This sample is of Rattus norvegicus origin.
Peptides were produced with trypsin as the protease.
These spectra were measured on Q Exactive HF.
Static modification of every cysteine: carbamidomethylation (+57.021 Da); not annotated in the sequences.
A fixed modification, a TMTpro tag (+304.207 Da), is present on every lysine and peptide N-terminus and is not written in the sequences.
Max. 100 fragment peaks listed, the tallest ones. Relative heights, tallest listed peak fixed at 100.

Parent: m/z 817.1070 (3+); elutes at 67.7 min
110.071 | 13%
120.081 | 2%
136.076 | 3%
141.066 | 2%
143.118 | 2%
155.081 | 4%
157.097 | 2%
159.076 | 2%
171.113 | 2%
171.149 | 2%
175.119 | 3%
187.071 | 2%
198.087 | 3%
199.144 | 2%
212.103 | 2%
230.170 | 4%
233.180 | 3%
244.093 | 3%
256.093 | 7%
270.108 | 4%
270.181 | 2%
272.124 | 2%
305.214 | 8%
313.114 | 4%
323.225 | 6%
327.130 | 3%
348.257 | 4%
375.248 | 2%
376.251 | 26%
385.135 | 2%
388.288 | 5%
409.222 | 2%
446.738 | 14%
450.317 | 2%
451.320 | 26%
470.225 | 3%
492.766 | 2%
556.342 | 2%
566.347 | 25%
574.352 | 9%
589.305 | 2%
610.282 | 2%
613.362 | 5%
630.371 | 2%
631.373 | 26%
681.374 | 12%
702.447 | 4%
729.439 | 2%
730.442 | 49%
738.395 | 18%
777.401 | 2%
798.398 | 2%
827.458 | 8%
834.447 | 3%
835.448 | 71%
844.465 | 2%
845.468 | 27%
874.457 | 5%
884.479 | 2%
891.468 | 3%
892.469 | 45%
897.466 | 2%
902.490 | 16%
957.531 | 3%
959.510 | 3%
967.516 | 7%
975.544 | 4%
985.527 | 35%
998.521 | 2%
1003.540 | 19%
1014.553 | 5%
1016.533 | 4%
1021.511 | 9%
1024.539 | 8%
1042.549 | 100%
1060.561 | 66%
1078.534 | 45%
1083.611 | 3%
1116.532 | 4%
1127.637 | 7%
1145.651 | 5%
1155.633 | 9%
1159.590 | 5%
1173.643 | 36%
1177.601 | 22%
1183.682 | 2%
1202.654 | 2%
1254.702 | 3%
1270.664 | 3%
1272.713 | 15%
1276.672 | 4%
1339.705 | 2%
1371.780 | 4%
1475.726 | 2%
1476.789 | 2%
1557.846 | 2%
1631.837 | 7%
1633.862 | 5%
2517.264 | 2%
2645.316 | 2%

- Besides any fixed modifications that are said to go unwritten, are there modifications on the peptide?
  None.

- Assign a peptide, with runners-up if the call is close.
  APTGVDGTGLVVGEGPGDDK [0.99]

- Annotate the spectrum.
  TG-H2O internal at 141.07 | GL-CO internal at 143.12 | GP internal at 155.08 | GV internal at 157.10 | TG internal at 159.08 | GL internal at 171.11 | VV-CO internal at 171.15 | GE internal at 187.07 | VV internal at 199.14 | GPG internal at 212.10 | GEG internal at 244.09 | PGD internal at 270.11 | GLV internal at 270.18 | GVD internal at 272.12 | whole tag at 305.21 | GPGD internal at 327.13 | a1 at 348.26 | b1 at 376.25 | PGDD internal at 385.14 | y5-H2O^2 at 409.22 | y6^2 at 446.74 | y1 at 451.32 | PTGVD internal at 470.23 | b3-H2O at 556.34 | y2 at 566.35 | b3 at 574.35 | y9^2 at 589.31 | b4-H2O at 613.36 | b4 at 631.37 | y3 at 681.37 | a5 at 702.45 | b5 at 730.44 | y4 at 738.40 | b6-H2O at 827.46 | y5 at 835.45 | b6 at 845.47 | y6-H2O at 874.46 | b7-H2O at 884.48 | y6 at 892.47 | b7 at 902.49 | a8 at 975.54 | b8-H2O at 985.53 | b8 at 1003.54 | y7 at 1021.51 | b9-H2O at 1042.55 | b9 at 1060.56 | y8 at 1078.53 | a10 at 1145.65 | b10-H2O at 1155.63 | y9-H2O at 1159.59 | b10 at 1173.64 | y9 at 1177.60 | b11-H2O at 1254.70 | b11 at 1272.71 | y10 at 1276.67 | b12 at 1371.78 | b14 at 1557.85